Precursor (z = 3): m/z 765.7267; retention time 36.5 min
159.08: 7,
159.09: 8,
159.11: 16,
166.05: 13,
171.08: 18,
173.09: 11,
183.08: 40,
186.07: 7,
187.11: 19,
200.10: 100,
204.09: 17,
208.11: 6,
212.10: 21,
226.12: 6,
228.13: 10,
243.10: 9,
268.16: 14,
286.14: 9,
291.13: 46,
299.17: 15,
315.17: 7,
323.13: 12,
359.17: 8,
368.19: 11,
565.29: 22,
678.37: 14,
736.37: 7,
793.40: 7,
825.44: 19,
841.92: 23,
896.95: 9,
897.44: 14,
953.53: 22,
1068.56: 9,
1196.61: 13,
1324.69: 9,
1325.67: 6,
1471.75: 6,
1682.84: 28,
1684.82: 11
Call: AQVSVQPNFQQDKFLGRWF (99%)
Modified residues: none
Backbone bonds with an ion: 12 of 18
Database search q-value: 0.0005
From protein: Prostaglandin-H2 D-isomerase (PTGDS, P41222)
Protein positions: 26-44
Organism: Homo sapiens
Peaks accounted for:
159.09	imm. W
159.11	internal VS-CO
183.08	b2-NH3
187.11	internal VS
200.10	b2
212.10	internal PN
226.12	internal QP
228.13	internal QV
299.17	b3
315.17	internal QVS
359.17	internal PNF
368.19	b4-H2O
565.29	y4
678.37	y5
736.37	y11++
793.40	y12++
825.44	y6
841.92	y13++
896.95	y14-H2O++
897.44	y14-NH3++
953.53	y7
1068.56	y8
1196.61	y9
1324.69	y10
1471.75	y11
1682.84	y13

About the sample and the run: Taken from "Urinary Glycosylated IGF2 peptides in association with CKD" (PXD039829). organism=Homo sapiens. Conditions of this sample: material: urine; method: CE-MS/MS, Orbitrap Velos, positive mode, HCD. The samples were not digested with a protease.